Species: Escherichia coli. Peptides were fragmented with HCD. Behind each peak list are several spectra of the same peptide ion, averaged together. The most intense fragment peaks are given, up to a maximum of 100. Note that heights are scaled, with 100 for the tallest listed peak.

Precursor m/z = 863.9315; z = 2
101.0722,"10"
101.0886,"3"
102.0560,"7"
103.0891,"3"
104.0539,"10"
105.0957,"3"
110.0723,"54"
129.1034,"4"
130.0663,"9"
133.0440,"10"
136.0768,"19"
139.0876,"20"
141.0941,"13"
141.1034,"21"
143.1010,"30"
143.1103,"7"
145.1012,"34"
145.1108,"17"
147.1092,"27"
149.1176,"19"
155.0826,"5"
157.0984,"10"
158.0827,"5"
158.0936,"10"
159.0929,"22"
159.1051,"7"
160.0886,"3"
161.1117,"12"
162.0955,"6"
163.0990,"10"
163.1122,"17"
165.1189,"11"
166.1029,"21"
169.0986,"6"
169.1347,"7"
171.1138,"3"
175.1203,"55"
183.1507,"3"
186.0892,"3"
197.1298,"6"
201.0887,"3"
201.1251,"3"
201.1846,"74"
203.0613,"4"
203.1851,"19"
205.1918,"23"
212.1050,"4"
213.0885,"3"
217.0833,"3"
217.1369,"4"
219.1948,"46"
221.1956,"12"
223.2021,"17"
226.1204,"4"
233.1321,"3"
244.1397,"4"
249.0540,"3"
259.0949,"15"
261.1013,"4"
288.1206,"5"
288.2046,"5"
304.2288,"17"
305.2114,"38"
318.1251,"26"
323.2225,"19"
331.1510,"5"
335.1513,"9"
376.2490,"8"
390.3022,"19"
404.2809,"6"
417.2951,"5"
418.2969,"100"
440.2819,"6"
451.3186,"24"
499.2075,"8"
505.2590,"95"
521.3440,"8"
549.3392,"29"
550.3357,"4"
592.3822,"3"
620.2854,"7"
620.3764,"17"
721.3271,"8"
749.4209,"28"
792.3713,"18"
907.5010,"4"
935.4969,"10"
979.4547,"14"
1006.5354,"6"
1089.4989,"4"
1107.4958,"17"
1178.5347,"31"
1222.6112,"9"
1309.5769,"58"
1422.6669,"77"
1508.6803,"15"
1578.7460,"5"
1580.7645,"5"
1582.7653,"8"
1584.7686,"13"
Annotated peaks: y1 = 175.1203, y2 = 335.1513, y4 = 505.2590, y5 = 620.2854, y6 = 721.3271, y7 = 792.3713, y9 = 1107.4958, y10 = 1178.5347, y11 = 1309.5769, b1 = 418.2969, b2 = 549.3392, b3 = 620.3764, b4 = 749.4209, b5 = 935.4969, b6 = 1006.5354, b8 = 1222.6112, y1-17 = 158.0936, y2-17 = 318.1251, y9-18 = 1089.4989, a1 = 390.3022, a2 = 521.3440, a3 = 592.3822, a5 = 907.5010, int(ATD) = 288.1206, int(AVC[Carbamidomethyl]) = 331.1510, immonium E = 102.0560, immonium M = 104.0539, immonium C(cam) = 133.0440, immonium W = 159.0929, whole tag = 305.2114, b2 M+1 = 550.3357
Matches: {"[iTRAQ8plex]-LMAEWATDAVC[Carbamidomethyl]R": "very strong"}
Elemental formula: C67[13C]7H119N20[15N]O22S2
Calculated mass: 1725.8485 Da
Bonds covered: 10 of 11
Protein's organism: Escherichia coli
Residues the ladder does not order: A9-V10